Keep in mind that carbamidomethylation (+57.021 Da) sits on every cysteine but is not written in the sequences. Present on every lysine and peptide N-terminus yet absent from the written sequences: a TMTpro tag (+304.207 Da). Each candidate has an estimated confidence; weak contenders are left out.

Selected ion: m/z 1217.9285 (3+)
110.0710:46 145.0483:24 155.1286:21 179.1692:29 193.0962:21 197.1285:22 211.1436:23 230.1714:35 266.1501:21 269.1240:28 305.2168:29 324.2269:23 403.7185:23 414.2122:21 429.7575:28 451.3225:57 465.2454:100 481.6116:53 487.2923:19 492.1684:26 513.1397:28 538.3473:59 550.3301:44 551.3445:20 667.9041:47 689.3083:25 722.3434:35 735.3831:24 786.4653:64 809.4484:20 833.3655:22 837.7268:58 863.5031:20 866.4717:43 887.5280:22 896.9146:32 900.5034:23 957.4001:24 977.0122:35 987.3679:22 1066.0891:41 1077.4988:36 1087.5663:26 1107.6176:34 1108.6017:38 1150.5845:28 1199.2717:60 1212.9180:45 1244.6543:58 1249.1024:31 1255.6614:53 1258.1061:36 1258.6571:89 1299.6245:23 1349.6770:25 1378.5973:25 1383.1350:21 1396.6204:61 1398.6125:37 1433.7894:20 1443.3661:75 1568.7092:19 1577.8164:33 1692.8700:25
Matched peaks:
451.3225,y(1) +K
538.3473,y(2) +S
786.4653,y(4) +FT
887.5280,y(5) +T
1107.6176,y(7) +GY
1244.6543,y(8) +H
465.2454,b(1) +C
1396.6204,b(8)
1383.1350,b(20)^2
1077.4988,b(6)-H2O
1378.5973,b(8)-H2O
550.3301,a(2)
269.1240,int. GPN
324.2269,int. PII
414.2122,int. IYH
487.2923,int. PIIY
110.0710,immonium H
305.2168,intact tag
Best hit: CLELDCWDGPNQEPIIYHGYTFTSK (prob. 0.90)
PTMs: only the fixed ones
Cleavages seen: 8 of 24
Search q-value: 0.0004
Protein: 1-phosphatidylinositol 4,5-bisphosphate phosphodiesterase delta-1 (PLCD1, P51178)
Species: Homo sapiens
Neutral mass: 3650.764 Da
Residues whose order the peaks leave open: L2-D8, G9-Y17, G19-Y20, F22-T23

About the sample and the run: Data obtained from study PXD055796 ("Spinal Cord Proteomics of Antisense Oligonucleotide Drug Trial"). The sample under study is from Homo sapiens. Experimental condition: run type: fraction series; material: spinal cord tissue; extract: high-pH reversed-phase peptide fraction; fraction: 86. The protease here was trypsin. Fragmentation by HCD; spectra measured on Orbitrap Astral.